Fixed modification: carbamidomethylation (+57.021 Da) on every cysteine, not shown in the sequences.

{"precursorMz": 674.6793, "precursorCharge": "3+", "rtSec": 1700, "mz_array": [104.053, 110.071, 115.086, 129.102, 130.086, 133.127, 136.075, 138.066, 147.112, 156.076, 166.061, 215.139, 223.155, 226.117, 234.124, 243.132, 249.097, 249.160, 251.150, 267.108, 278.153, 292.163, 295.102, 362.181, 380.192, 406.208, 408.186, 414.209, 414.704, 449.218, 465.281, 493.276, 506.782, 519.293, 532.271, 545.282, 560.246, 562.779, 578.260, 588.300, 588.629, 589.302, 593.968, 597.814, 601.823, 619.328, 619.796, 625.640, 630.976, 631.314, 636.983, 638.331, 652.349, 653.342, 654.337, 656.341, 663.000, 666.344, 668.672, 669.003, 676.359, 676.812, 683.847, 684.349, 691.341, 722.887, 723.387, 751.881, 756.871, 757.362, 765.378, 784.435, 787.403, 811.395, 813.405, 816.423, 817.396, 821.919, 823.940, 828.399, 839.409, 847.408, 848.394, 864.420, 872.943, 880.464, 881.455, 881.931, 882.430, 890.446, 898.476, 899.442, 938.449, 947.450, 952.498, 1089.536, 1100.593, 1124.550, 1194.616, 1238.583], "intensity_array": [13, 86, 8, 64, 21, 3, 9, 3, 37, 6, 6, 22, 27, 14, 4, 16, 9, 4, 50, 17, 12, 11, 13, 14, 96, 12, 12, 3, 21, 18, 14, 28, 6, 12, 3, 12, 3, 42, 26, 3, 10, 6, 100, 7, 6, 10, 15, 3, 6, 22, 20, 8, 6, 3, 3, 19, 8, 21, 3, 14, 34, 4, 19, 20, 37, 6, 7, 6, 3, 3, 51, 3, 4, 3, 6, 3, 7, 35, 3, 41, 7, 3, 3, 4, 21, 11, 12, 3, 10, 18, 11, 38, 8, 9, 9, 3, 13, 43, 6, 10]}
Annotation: 147.112 y1 +K, 278.153 y2 +M, 449.218 y4 +GN, 578.260 y5 +E, 691.341 y6 +I, 828.399 y7 +H, 414.704 y7++, 899.442 y8 +A, 1124.550 y10 +PQ, 562.779 y10++, 1238.583 y11 +N, 619.796 y11++, 683.847 y12++ +K, 765.378 y13++ +Y, 821.919 y14++ +L, 890.446 y15++ +H, 593.968 y15+++, 636.983 y16+++ +E, 243.132 b2 +IE, 380.192 b3 +H, 493.276 b4 +L, 656.341 b5 +Y, 784.435 b6 +K, 898.476 b7 +N, 1194.616 b10 +PQA, 597.814 b10++, 666.344 b11++ +H, 722.887 b12++ +I, 787.403 b13++ +E, 872.943 b15++ +GN, 938.449 b16++ +M, 129.102 y1-H2O, 130.086 y1-NH3, 560.246 y5-H2O, 756.871 y13-NH3++, 813.405 y14-NH3++, 881.931 y15-NH3++, 362.181 b3-H2O, 638.331 b5-H2O, 880.464 b7-H2O, 881.455 b7-NH3, 589.302 b10-NH3++, 864.420 b15-NH3++, 215.139 a2, 465.281 a4, 668.672 precursor-H2O+++, 669.003 precursor-NH3+++, 223.155 int(HL-CO), 226.117 int(PQ), 249.097 int(EH-H2O), 251.150 int(HL), 267.108 int(EH), 292.163 int(YK), 406.208 int(YKN), 414.209 int(HLY), 519.293 int(LYKN), 104.053 imm M, 110.071 imm H, 136.075 imm Y, 684.349 y12++ isotope, 723.387 b12++ isotope
Suggested sequence: IEHLYKNPQAHIEGNMK
How sure: 99%
Mods: none | Formula: C89H140N26O26S | Monoisotopic mass: 2021.0153 Da | Explained intensity: 83% | Bonds covered: 14 of 16 | Protein's organism: Homo sapiens | Observed mass: 2021.016 Da | Order not shown by the fragments: P8-Q9, G14-N15

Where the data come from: The sample analysed here came from Homo sapiens. Experimental condition: extract: whole proteome; method: triplex SILAC (light/medium/heavy), basic reversed-phase fractionation, Q Exactive; silac mix: light lenalidomide 1 uM, medium lenalidomide 10 uM, heavy DMSO; fraction: 08. The digestion used trypsin. Fragmentation was carried out by HCD.